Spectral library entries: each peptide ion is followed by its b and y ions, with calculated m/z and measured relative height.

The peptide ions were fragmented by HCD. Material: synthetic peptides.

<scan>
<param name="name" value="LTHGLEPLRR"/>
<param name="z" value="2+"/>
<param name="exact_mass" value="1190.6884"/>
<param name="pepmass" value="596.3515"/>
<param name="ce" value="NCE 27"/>
<mz_values>175.119 352.198 409.219 420.756 489.286 522.303 539.809 541.357 651.346 670.399 783.484 840.505 1017.584</mz_values>
<intensity_values>67 18 11 9 100 13 24 76 46 6 8 29 48</intensity_values>
<ann>"y1" "b3" "b4" "y7 2+" "y8 2+" "b5" "y9 2+" "y4" "b6" "y5" "y6" "y7" "b9"</ann>
</scan>

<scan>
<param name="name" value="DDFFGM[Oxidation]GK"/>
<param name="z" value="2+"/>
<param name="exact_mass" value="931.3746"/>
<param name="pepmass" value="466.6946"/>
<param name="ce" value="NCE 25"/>
<mz_values>147.113 204.134 231.061 278.133 351.170 351.668 378.130 408.191 525.198 555.260 702.328 817.355</mz_values>
<intensity_values>2 7 44 1 4 27 24 85 1 100 59 2</intensity_values>
<ann>"y1" "y2" "b2" "y5 2+" "y3" "y6 2+" "b3" "y4" "b4" "y5" "y6" "y7"</ann>
</scan>

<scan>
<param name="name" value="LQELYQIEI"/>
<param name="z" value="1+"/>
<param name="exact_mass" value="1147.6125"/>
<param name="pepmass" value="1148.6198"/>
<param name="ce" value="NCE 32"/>
<mz_values>242.150 371.193 484.277 647.340</mz_values>
<intensity_values>61 100 29 21</intensity_values>
<ann>"b2" "b3" "b4" "b5"</ann>
</scan>

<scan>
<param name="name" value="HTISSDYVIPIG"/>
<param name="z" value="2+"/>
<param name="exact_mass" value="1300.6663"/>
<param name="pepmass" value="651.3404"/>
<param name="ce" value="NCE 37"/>
<mz_values>189.123 239.114 286.176 352.198 399.260 439.230 452.214 526.262 641.289 804.352 903.421 1016.505</mz_values>
<intensity_values>18 24 100 9 4 5 1 3 31 48 47 12</intensity_values>
<ann>"y2" "b2" "y3" "b3" "y4" "b4" "b8 2+" "b5" "b6" "b7" "b8" "b9"</ann>
</scan>

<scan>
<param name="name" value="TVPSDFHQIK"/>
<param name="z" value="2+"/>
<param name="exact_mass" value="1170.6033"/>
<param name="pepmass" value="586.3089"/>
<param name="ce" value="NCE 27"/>
<mz_values>147.113 201.123 260.197 336.695 388.255 394.208 437.725 486.251 525.314 535.785 672.383 787.410 874.442 912.421 971.495 1025.505</mz_values>
<intensity_values>1 7 1 1 1 1 1 100 1 1 2 3 5 1 29 1</intensity_values>
<ann>"y1" "b2" "y2" "y5 2+" "y3" "y6 2+" "y7 2+" "y8 2+" "y4" "y9 2+" "y5" "y6" "y7" "b8" "y8" "b9"</ann>
</scan>

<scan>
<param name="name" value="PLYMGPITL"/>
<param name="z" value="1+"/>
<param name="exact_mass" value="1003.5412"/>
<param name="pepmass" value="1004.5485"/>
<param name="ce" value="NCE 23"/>
<mz_values>211.144 233.150 374.207 443.286 500.308 505.248 562.269 631.348 659.322 772.406 794.412 873.454 907.496</mz_values>
<intensity_values>8 3 23 43 57 28 53 61 10 100 41 98 4</intensity_values>
<ann>"b2" "y2" "b3" "y4" "y5" "b4" "b5" "y6" "b6" "b7" "y7" "b8" "y8"</ann>
</scan>

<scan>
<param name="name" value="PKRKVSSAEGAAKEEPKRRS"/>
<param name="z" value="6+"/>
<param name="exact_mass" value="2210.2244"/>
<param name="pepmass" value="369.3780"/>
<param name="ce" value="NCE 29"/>
<mz_values>209.630 215.138 226.155 262.151 273.677 322.204 343.865 347.533 367.544 386.725 391.223 410.230 451.246 453.244 476.923 505.934 515.294 520.796 550.812 586.331 614.841 643.400 679.363 714.881 758.397</mz_values>
<intensity_values>1 2 19 3 1 64 6 1 26 32 19 96 100 18 8 7 50 2 52 6 24 2 7 2 2</intensity_values>
<ann>"y3 2+" "y5 3+" "b2" "y2" "y4 2+" "y5 2+" "y8 3+" "b10 3+" "y9 3+" "y6 2+" "y10 3+" "y11 3+" "y7 2+" "y12 3+" "y13 3+" "y14 3+" "y8 2+" "b10 2+" "y9 2+" "y10 2+" "y11 2+" "y5" "y12 2+" "y13 2+" "y14 2+"</ann>
</scan>